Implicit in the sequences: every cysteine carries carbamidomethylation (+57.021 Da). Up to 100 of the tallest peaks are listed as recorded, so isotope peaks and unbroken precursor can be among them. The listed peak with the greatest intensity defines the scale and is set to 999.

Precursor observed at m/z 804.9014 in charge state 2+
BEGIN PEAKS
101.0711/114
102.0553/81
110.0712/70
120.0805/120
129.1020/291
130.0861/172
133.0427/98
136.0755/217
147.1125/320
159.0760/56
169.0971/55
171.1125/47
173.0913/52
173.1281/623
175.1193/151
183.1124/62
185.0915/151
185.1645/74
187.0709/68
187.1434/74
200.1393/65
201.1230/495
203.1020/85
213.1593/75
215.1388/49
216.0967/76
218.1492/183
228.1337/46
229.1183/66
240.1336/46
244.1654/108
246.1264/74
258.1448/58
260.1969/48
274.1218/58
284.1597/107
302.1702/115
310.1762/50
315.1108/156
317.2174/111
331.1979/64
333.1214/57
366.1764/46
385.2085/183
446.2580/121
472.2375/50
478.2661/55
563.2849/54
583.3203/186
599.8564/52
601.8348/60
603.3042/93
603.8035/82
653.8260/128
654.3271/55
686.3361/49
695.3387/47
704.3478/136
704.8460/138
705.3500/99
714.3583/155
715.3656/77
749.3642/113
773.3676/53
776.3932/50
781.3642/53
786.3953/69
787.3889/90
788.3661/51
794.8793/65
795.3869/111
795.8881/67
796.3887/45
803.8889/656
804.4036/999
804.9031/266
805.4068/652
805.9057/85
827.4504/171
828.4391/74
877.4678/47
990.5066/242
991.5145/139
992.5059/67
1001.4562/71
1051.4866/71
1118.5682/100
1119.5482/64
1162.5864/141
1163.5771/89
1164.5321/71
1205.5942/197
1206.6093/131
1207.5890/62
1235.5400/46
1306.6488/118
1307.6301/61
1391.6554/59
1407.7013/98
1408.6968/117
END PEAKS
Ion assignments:
m/z 147.1125: y_1 +K
m/z 218.1492: y_2 +A
m/z 317.2174: y_3 +V
m/z 446.2580: y_4 +E
m/z 583.3203: y_5 +H
m/z 714.3583: y_6 +M
m/z 827.4504: y_7 +L
m/z 990.5066: y_8 +Y
m/z 1118.5682: y_9 +Q
m/z 1205.5942: y_10 +S
m/z 603.3042: y_10^2+
m/z 1306.6488: y_11 +T
m/z 653.8260: y_11^2+
m/z 1407.7013: y_12 +T
m/z 704.3478: y_12^2+
m/z 201.1230: b_2 +SL
m/z 302.1702: b_3 +T
m/z 781.3642: b_7
m/z 129.1020: y_1-18
m/z 130.0861: y_1-17
m/z 200.1393: y_2-18
m/z 695.3387: y_12-18^2+
m/z 183.1124: b_2-18
m/z 284.1597: b_3-18
m/z 385.2085: b_4-18
m/z 472.2375: b_5-18
m/z 173.1281: a_2
m/z 804.4036: p^2+
m/z 171.1125: internal VA
m/z 185.0915: internal TT-18
m/z 187.1434: internal LT-28
m/z 203.1020: internal TT
m/z 215.1388: internal LT
m/z 216.0967: internal SQ
m/z 229.1183: internal EV
m/z 366.1764: internal HEV
m/z 101.0711: immonium Q
m/z 102.0553: immonium E
m/z 110.0712: immonium H
m/z 136.0755: immonium Y
m/z 603.8035: y_10^2+ isotope
m/z 654.3271: y_11^2+ isotope
m/z 704.8460: y_12^2+ isotope
m/z 705.3500: y_12^2+ 2nd isotope
m/z 715.3656: y_6 isotope
m/z 804.9031: p^2+ isotope
m/z 991.5145: y_8 isotope
m/z 1408.6968: y_12 isotope
Proposed sequence: SLTTSQYLMHEVAK at M+1 (prob. 0.90)
Modifications: none
Calculated mass: 1606.8025 Da
Explained intensity: 61%
From protein: Constitutive coactivator of PPAR-gamma-like protein 1 (FAM120A, Q9NZB2)
Species: Homo sapiens
Measured neutral mass: 1607.788 Da (M+1 peak)
Order not shown by the fragments: S1-L2

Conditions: Source species: Homo sapiens. The sample: material: cell line; strain: TYKNUCP. Cleaved with trypsin. Fragmentation method: HCD.